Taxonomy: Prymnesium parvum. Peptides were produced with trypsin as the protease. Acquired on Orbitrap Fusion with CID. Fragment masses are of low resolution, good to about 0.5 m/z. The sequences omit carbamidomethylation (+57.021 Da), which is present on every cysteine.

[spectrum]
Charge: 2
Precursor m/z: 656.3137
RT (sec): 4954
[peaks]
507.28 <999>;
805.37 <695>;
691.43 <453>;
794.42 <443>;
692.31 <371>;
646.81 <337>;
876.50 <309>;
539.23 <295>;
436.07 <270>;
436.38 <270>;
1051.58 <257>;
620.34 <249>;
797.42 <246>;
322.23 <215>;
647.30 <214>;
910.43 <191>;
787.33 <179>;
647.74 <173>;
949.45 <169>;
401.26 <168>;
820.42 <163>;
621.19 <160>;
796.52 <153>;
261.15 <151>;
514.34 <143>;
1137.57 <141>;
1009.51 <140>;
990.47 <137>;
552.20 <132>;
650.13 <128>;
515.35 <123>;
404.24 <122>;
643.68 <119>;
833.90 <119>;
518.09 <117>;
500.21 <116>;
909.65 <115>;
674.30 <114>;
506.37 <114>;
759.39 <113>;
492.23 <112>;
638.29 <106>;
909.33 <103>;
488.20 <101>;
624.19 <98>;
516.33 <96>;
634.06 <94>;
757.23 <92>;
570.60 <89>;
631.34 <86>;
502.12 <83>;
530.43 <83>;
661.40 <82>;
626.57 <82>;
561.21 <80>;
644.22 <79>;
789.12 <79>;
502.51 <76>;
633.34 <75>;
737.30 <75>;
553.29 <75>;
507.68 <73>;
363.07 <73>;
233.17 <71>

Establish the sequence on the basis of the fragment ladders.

A neutral mass of 1310.613 Da follows from the precursor at m/z 656.3137 with charge 2+.

Beginning at water plus a proton (19.018), read the y ions from the C-terminus:
y2 322.23: +303.21 = tentatively F + R, or M(+15.99) + R, order unknown
y3 436.38: +114.15 = N
y4 507.28: +70.90 = A
y5 620.34: +113.06 = L/I
y6 691.43: +71.09 = A
y7 820.42: +128.99 = E
y8 949.45: +129.03 = E
Last y ion to whole peptide (MH+): 362.17 = residues not identified by this step

b ladder as read from the N-terminus, with a proton (1.007) as the base:
b(n) 363.07: +362.06 = residues not identified by this step
b(n) 492.23: +129.16 = E
b(n) 805.37: +313.14 = residues not identified by this step
b(n) 876.50: +71.13 = A
b(n) 990.47: +113.97 = N
b(n) 1137.57: +147.10 = F
Spacing between the final b ion and MH+ minus water: 156.04 = R

Putting the steps together: {362.06}EEALANFR. This is not a full sequence. Any L could be I.

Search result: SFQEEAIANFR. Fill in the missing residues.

The gap of 362.06 is SFQ, calculated 362.159.
The whole peptide comes to 1310.626 Da, against 1310.613 measured.

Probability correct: 99%
Peak identities:
| m/z | ion |
|---|---|
| 322.23 | y2 |
| 363.07 | b3 |
| 436.38 | y3 |
| 492.23 | b4 |
| 507.28 | y4 |
| 539.23 | y9^2 |
| 620.34 | y5 |
| 647.30 | precursor-H2O^2 |
| 674.30 | b6-H2O |
| 691.43 | y6 |
| 787.33 | b7-H2O |
| 805.37 | b7 |
| 820.42 | y7 |
| 876.50 | b8 |
| 949.45 | y8 |
| 990.47 | b9 |
| 1137.57 | b10 |